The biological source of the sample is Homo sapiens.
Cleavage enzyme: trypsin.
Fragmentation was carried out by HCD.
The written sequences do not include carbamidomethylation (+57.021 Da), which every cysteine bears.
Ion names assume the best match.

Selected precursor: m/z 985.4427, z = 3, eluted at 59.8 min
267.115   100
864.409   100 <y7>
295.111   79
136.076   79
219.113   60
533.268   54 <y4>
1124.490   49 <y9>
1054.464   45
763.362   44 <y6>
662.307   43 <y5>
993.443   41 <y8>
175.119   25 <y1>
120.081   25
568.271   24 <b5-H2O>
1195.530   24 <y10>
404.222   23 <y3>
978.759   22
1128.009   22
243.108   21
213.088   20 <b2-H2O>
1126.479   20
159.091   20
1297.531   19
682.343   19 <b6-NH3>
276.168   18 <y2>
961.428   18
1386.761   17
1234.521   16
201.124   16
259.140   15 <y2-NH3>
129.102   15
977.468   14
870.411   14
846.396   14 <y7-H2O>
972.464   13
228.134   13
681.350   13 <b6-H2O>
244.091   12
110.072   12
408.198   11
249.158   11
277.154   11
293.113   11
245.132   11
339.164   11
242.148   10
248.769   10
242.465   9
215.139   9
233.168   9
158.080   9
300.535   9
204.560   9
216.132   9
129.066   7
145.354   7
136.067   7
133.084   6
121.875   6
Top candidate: ETLNQLQSLQN(deam)SLECAMETTEEQTR (confidence 0.30) or ETLNQLQSLQNSLECAMETTEEQTR as its M+1 isotope (confidence 0.20) or ETLNQLQSLQ(deam)NSLECAMETTEEQTR (confidence 0.15) or ETLNQLQ(deam)SLQNSLECAMETTEEQTR (confidence 0.15)
Neutral mass: 2953.306 Da